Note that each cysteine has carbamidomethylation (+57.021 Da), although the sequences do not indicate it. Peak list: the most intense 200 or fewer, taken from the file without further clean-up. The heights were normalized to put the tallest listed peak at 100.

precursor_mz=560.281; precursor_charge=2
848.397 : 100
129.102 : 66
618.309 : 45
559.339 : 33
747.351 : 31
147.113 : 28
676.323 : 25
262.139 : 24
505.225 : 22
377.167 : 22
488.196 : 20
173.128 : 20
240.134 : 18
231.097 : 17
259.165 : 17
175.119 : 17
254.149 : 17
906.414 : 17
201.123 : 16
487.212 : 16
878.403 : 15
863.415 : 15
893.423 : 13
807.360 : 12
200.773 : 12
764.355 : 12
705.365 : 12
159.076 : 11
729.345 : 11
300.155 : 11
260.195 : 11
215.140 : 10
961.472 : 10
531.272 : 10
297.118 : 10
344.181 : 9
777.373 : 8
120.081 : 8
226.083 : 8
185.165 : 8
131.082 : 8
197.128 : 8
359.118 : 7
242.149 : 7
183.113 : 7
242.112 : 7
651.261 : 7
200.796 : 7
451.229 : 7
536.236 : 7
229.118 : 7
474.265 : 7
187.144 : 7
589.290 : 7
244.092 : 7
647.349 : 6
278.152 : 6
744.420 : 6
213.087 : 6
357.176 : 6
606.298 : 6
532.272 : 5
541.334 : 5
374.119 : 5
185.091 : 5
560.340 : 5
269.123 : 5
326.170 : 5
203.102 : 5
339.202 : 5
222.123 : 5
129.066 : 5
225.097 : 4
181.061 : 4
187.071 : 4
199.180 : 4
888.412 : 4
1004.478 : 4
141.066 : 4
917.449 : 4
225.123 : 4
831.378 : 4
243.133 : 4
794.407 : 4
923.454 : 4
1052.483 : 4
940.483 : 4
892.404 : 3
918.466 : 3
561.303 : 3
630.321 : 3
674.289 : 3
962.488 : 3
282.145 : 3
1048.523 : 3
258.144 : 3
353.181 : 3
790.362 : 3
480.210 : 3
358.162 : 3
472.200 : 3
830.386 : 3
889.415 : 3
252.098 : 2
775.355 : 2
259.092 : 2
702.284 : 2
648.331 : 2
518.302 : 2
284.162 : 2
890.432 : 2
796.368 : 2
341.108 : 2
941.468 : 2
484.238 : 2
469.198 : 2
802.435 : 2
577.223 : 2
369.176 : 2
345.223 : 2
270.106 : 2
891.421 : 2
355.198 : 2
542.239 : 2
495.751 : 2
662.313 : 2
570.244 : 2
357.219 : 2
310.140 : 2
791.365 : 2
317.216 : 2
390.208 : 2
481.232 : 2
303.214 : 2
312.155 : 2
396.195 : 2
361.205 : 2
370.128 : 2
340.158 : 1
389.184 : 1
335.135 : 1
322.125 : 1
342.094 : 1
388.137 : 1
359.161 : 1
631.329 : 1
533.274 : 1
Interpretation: ASITEIQDDK
Confidence in the match: confident
Other possibilities: -
Mods: none; Chemical formula: C46H78N12O20; Theoretical neutral mass: 1118.5455 Da; Bond coverage: 9 of 9; Protein: Uncharacterized protein LOC100188904 (100188904, A0A7M6UUQ1); Protein positions: 134-143; Organism: Apis mellifera; Observed mass: 1118.547 Da
Assignments:
129.102 y1-H2O
131.082 a2
141.066 b2-H2O
147.113 y1
159.076 b2
254.149 b3-H2O
262.139 y2
326.170 int. ITE-H2O
344.181 int. ITE
355.198 b4-H2O
357.176 int. IQD
359.118 int. QDD
377.167 y3
472.200 int. IQDD
484.238 b5-H2O
487.212 y4-H2O
488.196 y4-NH3
505.225 y4
618.309 y5
729.345 y6-H2O
747.351 y6
830.386 y7-H2O
831.378 y7-NH3
848.397 y7
1048.523 y9
Further peaks fit a co-eluting peptide: QNAMSDELGR, 2+, precursor 560.76. Ions: y1 175.119, y3 345.223, y4 474.265, y5 589.290, y6 676.323, y7 807.360, y8 878.403

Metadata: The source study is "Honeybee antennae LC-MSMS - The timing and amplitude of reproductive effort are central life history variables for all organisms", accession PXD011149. Sampled organism(s): Apis mellifera. The protease here was trypsin. Data were collected on Q Exactive.